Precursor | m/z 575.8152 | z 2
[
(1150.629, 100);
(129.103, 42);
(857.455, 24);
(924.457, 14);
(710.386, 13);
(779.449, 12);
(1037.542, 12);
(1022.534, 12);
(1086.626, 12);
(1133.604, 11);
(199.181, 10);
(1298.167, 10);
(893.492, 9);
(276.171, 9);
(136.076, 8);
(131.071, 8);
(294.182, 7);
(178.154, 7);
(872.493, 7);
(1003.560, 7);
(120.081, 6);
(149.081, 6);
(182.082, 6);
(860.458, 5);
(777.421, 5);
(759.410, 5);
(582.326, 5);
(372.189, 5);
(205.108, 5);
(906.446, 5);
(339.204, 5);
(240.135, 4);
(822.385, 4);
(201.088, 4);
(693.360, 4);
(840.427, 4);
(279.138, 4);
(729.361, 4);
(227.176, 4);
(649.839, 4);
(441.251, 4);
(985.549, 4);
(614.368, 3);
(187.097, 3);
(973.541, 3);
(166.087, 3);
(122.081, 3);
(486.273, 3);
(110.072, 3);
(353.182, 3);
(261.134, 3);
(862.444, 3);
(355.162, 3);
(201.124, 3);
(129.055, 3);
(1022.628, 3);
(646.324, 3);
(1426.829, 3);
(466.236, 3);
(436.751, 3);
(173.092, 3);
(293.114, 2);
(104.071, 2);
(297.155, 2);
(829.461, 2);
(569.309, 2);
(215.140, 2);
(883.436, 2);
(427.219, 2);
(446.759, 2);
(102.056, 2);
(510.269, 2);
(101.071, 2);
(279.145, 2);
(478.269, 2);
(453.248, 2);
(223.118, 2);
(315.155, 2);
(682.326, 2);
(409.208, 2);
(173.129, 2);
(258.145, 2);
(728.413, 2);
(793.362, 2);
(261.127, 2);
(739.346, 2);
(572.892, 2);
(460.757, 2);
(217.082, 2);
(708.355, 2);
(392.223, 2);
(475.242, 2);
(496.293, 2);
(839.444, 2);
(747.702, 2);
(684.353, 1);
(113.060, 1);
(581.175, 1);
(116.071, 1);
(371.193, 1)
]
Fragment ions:
- y1 +F, 166.09
- y2 +K, 294.18
- y3 +F, 441.25
- y4 +Q, 569.31
- y6 +PL, 779.45
- y7 +N, 893.49
- y8 +E, 1022.53
- b2 +KE, 258.15
- b3 +N, 372.19
- b5 +PL, 582.33
- b6 +Q, 710.39
- b7 +F, 857.46
- b8 +K, 985.55
- y2-H2O, 276.17
- b2-H2O, 240.14
- b3-NH3, 355.16
- b6-NH3, 693.36
- b7-H2O, 839.44
- b7-NH3, 840.43
- a7, 829.46
- parent, 1150.63
- internal PLQ, 339.20
- internal NPLQ, 453.25
- internal PLQF, 486.27
- internal PLQFK, 614.37
- Q immonium, 101.07
- E immonium, 102.06
- F immonium, 120.08
Peptide: KENPLQFKF
Probability correct: 99%
Other possibilities: none
Calculated monoisotopic mass: 1149.6182 Da
Precursor mass error: -2.1 ppm
Intensity explained: 45%
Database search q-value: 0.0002
Residues the ladder does not order: P4-L5

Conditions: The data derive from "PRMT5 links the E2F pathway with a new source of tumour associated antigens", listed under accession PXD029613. The sample was sourced from Homo sapiens. Recorded for this sample: strain: HCT116; material: colon cancer cells. The samples were not digested with a protease. The instrument in this experiment was Orbitrap Fusion Lumos.